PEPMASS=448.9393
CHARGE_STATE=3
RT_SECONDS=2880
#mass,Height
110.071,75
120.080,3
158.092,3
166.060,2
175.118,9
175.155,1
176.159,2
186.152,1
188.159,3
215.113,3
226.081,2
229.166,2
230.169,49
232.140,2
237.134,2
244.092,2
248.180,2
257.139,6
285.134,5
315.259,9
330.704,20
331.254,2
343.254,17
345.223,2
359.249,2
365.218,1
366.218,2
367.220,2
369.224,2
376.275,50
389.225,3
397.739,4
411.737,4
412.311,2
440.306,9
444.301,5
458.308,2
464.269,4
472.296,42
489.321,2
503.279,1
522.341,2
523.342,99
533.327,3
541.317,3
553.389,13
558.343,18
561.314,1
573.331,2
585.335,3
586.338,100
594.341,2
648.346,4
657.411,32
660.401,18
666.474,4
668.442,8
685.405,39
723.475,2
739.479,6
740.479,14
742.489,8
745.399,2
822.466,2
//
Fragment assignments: imm. H = 110.071, imm. F = 120.080, internal-EN-H2O = 226.081, cleaved tag = 230.169, internal-VH = 237.134, internal-EN = 244.092, internal-HF-CO = 257.139, internal-HF = 285.134, a1 = 315.259, y3++ = 330.704, b1 = 343.254, y1-NH3 = 359.249, y1 = 376.275, b5++ = 411.737, a2 = 444.301, b2 = 472.296, y2 = 523.342, a3 = 558.343, b3 = 586.338, a4 = 657.411, y3 = 660.401, b4 = 685.405, b5 = 822.466
Peptide: (tmt)-IENVHFK(tmt) (prob. 0.99)
Elemental formula: C57[13C]8H103N13[15N]2O15 | Calculated mass: 1343.7967 Da | Mass error: -0.5 ppm | Intensity explained: 80% | Protein's organism: Mus musculus

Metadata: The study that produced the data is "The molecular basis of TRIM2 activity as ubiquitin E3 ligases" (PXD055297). Organisms in this study: Homo sapiens and Mus musculus. Experimental condition: method: TMT isobaric labelling, high pH reversed-phase fractionation, nanoLC-MS/MS DDA; fraction: fraction 3. Proteins were proteolysed with trypsin. The spectra were recorded with HCD fragmentation.